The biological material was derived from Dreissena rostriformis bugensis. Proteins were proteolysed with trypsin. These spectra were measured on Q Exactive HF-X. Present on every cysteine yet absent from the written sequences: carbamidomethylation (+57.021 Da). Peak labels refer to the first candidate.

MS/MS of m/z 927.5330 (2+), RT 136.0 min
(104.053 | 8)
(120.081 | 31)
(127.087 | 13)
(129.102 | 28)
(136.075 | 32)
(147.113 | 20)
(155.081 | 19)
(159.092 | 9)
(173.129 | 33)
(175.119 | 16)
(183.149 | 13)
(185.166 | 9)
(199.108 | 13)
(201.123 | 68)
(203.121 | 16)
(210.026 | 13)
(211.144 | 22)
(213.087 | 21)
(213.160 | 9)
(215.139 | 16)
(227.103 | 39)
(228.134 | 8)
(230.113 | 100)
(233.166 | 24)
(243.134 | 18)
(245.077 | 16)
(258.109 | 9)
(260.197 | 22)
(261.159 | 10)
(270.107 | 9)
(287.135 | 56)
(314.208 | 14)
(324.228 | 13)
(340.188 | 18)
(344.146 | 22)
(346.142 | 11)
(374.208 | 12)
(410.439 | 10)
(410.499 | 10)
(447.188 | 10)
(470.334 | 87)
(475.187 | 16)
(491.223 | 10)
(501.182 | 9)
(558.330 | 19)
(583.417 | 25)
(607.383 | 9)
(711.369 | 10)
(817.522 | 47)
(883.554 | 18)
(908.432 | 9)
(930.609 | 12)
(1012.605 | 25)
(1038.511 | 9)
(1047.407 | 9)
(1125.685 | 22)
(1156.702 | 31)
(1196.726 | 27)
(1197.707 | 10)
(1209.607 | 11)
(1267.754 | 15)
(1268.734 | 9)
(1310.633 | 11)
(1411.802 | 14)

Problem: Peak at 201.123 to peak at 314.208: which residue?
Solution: Measured gap 113.085 versus residue mass 113.084: a match to leucine or isoleucine (L/I).

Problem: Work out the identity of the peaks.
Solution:
129.102	y1-H2O+
147.113	y1+
173.129	a2+
201.123	b2+
230.113	int. SAA
260.197	y2+
287.135	int. GSAA
314.208	b3+
324.228	int. LPI
470.334	y4+
583.417	y5+
711.369	b8-H2O+
883.554	y8+
1012.605	y9+
1125.685	y10+
1196.726	y11+
1267.754	y12+

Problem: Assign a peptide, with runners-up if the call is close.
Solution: {"TVIEGSAALENSVLPILK": "99%"}

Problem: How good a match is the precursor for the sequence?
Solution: The calculated m/z is 927.5328, so the error is +0.3 ppm.

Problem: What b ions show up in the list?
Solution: b2 and b3.